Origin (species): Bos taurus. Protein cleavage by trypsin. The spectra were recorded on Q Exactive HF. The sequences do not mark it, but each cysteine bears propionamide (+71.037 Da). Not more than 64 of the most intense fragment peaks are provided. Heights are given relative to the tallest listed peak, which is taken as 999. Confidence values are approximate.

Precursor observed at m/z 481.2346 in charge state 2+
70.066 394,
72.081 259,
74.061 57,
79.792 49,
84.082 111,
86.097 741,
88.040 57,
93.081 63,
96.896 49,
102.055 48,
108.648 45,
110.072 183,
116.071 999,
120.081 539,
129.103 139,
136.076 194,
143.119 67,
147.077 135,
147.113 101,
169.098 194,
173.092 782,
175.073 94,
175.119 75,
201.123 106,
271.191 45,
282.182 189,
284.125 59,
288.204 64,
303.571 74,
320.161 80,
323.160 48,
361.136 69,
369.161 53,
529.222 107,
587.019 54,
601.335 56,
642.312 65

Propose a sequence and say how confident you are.
SSADPAIFGP
Confidence in the match: firm, 99%

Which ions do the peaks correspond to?
m/z 70.07: imm(P)
m/z 86.10: imm(L/I)
m/z 88.04: imm(D)
m/z 116.07: y1
m/z 120.08: imm(F)
m/z 147.08: a2
m/z 169.10: int PA
m/z 173.09: y2
m/z 175.07: b2
m/z 282.18: int PAI
m/z 284.13: int ADP
m/z 320.16: y3
m/z 361.14: b4
m/z 529.22: b6
m/z 601.34: y6
m/z 642.31: b7

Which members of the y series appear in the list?
y1, y2, y3 and y6.

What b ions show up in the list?
b2, b4, b6 and b7.